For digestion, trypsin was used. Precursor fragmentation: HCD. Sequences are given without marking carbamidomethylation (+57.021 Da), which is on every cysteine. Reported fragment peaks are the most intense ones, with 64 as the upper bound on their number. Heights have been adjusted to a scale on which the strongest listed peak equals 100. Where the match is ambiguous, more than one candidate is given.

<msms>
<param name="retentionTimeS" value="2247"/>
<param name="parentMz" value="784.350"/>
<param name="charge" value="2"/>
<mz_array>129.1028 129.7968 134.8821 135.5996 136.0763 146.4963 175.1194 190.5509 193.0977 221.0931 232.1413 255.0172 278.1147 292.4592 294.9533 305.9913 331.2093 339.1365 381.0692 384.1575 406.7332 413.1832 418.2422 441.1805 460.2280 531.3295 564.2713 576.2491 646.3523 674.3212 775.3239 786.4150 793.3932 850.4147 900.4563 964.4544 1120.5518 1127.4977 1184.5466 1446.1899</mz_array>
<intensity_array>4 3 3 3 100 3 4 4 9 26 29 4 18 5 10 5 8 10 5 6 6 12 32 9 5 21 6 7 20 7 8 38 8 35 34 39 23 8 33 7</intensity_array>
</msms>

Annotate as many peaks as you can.
y1 +R 175.1194
y2 +G 232.1413
y3 +V 331.2093
y4 +S 418.2422
y5 +L 531.3295
y6 +D 646.3523
y7 +M[+15.9949] 793.3932
y8 +G 850.4147
y9 +N 964.4544
y10²⁺ +Y 564.2713
y11 +G 1184.5466
b2 +YG 221.0931
b3 +Y 384.1575
b4 +G 441.1805
y8-CH4SO 786.4150
y9-CH4SO 900.4563
a2 193.0977
a4 413.1832
internal YN 278.1147
imm. Y 136.0763

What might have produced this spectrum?
1. YGYGYNGM[+15.9949]DLSVGR: very high, 99%

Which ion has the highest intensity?
The annotation at m/z 136.0763 is imm. Y, which stands for the immonium ion of tyrosine.

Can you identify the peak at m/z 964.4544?
m/z 964.4544 is assigned as y9, that is, the last 9 residues (NGMDLSVGR), charge 1+.